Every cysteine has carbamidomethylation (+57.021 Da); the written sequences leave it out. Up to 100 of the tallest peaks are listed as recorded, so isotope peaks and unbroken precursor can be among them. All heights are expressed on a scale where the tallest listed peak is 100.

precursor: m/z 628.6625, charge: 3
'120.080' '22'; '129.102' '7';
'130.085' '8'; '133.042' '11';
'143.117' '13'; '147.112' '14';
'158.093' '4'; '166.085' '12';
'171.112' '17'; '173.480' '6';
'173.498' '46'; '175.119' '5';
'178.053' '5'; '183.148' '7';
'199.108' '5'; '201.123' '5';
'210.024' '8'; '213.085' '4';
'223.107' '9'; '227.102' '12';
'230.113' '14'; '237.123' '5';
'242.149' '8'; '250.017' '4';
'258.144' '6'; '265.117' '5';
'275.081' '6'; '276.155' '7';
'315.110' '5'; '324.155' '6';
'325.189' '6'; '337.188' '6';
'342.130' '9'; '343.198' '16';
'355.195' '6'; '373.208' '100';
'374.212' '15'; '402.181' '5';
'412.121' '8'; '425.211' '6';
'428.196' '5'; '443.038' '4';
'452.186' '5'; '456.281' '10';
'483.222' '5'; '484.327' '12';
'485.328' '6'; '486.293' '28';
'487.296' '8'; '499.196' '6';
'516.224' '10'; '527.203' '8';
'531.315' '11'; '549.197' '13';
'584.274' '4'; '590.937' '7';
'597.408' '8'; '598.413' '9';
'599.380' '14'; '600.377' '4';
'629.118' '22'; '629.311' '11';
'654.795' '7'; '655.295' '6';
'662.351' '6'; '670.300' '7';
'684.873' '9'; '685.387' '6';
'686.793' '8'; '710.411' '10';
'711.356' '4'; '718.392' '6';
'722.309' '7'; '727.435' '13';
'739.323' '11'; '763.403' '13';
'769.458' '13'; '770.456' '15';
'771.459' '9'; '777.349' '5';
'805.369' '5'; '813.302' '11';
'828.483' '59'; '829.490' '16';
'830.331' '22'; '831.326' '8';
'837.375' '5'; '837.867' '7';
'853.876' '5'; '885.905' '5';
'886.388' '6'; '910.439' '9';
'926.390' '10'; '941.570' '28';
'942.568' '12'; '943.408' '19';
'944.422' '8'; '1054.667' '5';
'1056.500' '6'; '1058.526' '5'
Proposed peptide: GLACNPGCIITQLLPEK
Estimated confidence: 99%
Modified residues: only the fixed ones; Molecular formula: C81H138N22O25S2; Mass error: +0.6 ppm; Intensity explained: 55%; Backbone bonds with an ion: 14 of 16; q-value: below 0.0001; Protein's organism: Mus musculus
Fragment annotation: 373.21 y3, 828.48 y7, 941.57 y8, 486.29 y4, 830.33 b8, 943.41 b9, 171.11 b2, 829.49 y7 13C, 343.20 ITQ internal, 374.21 y3 13C, 147.11 y1, 599.38 y5, 230.11 TQ internal, 727.44 y6, 143.12 a2, 942.57 y8 13C, 227.10 PE internal, 133.04 imm. C(cam), 813.30 b8-NH3, 926.39 b9-NH3, 456.28 IITQ internal, 516.22 b5, 710.41 y6-NH3, 684.87 y12²⁺, 130.09 y1-NH3, 487.30 y4 13C, 242.15 b3, 670.30 b7, 276.16 y2, 129.10 y1-H2O, 499.20 b5-NH3, 258.14 y2-H2O, 275.08 CN internal, 355.20 y3-H2O, 1056.50 b10, 325.19 ITQ-H2O internal, 402.18 b4, 428.20 PGCI internal, 1054.67 y9, 199.11 PE-CO internal, 315.11 PGC internal

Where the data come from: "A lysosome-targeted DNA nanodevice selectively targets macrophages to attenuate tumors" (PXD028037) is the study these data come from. Source species: Mus musculus. Enzyme used for proteolysis: trypsin. Acquisition: HCD on Orbitrap Fusion Lumos.